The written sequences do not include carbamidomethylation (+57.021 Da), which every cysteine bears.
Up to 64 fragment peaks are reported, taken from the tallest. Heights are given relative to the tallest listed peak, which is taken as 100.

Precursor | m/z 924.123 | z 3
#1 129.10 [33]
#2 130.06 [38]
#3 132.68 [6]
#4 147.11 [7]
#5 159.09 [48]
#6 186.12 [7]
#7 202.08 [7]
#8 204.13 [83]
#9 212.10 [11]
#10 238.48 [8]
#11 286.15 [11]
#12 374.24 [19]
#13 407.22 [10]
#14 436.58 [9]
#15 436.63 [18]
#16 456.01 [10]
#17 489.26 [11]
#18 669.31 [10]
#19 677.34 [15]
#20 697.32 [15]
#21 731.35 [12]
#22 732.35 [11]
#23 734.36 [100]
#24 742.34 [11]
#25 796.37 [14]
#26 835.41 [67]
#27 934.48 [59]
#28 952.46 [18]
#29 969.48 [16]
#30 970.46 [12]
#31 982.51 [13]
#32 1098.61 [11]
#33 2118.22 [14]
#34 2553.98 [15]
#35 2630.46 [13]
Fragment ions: 129.10 is y1-H2O, 147.11 is y1, 159.09 is imm(W), 186.12 is y2-H2O, 204.13 is y2, 212.10 is internal-GPG, 286.15 is b2, 374.24 is y4, 489.26 is y5, 677.34 is y7, 734.36 is y8, 742.34 is b7, 796.37 is b8-NH3, 835.41 is y9, 934.48 is y10, 952.46 is b10-NH3, 969.48 is b10
Peptide candidates:
#1 VWGVGNEAGVGPGLGEWAVVTGSTDGIGK as its M+1 isotope [0.80]
#2 VWGVGN[+0.9840]EAGVGPGLGEWAVVTGSTDGIGK [0.10]
From protein: Very-long-chain 3-oxoacyl-CoA reductase (HSD17B12, Q53GQ0)
Residues: 36-64
Organism: Homo sapiens
Precursor neutral mass: 2769.347 Da (M+1 peak)

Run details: Species of origin: Homo sapiens. Protease for the digest: trypsin. Frag. method: HCD.